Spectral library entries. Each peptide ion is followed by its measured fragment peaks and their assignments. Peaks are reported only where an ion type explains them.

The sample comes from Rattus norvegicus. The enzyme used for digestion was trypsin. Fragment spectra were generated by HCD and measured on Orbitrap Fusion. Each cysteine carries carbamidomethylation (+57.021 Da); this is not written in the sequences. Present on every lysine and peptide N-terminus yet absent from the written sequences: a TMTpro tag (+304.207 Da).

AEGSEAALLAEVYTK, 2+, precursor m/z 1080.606
305.214 <73> = whole tag;
348.256 <23> = a1;
376.251 <44> = b1;
451.320 <100> = y1;
477.299 <12> = a2;
505.294 <32> = b2;
552.367 <51> = y2;
562.315 <13> = b3;
649.347 <15> = b4;
715.431 <49> = y3;
778.390 <49> = b5;
814.500 <32> = y4;
849.427 <48> = b6;
920.464 <88> = b7;
943.542 <14> = y5;
1014.578 <27> = y6;
1033.548 <62> = b8;
1127.662 <17> = y7;
1146.632 <32> = b9;
1217.667 <26> = b10;
1346.712 <23> = b11
Confidence: secure

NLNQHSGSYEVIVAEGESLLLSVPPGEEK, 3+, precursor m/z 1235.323
305.214 <38> = whole tag;
451.320 <20> = y1;
480.769 <22> = y6^2;
571.797 <7> = b8^2;
580.362 <10> = y2;
717.850 <54> = b10^2;
758.376 <7> = b11-18^2;
766.426 <13> = y4;
767.384 <62> = b11^2;
823.926 <34> = b12^2;
824.427 <41> = b12^2 M+1;
863.478 <22> = y5;
873.460 <24> = b13^2;
908.980 <10> = b14^2;
911.502 <6> = b5;
960.531 <100> = y6;
973.501 <11> = b15^2;
1066.531 <11> = b17^2;
1101.041 <7> = b18-18^2;
1101.544 <17> = b18-17^2;
1157.583 <7> = b19-18^2
Confidence: secure